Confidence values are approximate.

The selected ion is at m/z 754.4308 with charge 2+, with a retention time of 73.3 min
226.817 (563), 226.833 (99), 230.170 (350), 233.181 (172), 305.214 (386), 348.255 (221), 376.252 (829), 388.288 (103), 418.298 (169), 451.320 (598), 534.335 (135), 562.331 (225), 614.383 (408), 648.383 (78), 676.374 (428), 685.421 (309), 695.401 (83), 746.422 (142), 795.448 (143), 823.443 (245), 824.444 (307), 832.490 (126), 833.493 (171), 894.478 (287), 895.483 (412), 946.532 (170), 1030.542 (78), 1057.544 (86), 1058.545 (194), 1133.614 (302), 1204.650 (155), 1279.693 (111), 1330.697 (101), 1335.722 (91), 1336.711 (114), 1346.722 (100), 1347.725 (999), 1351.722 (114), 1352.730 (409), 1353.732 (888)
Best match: [TMTpro]-AWNFAYK[TMTpro]
ID confidence: 99%
Mods: a TMTpro tag on the N-terminus and a TMTpro tag on K7 | Formula: C61[13C]14H108N12[15N]4O16 | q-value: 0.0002 | Species: Bdellovibrio bacteriovorus | Neutral mass: 1506.847 Da
Marked peaks: 305.214 whole tag, 348.255 a1, 376.252 b1, 451.320 y1, 534.335 a2, 562.331 b2, 614.383 y2, 648.383 a3, 676.374 b3, 685.421 y3, 795.448 a4, 823.443 b4, 832.490 y4, 894.478 b5, 946.532 y5, 1057.544 b6

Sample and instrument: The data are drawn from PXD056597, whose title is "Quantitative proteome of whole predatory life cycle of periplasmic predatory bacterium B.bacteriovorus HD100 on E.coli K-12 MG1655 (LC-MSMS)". Material from Bdellovibrio bacteriovorus HD100 was analysed. Sample conditions: strain: HD100 and K-12 MG1655; material: cell pellet; genotype: wild type; medium: Ca/HEPES buffer. Proteins were subjected to digestion with trypsin. Spectra from Orbitrap Fusion Lumos.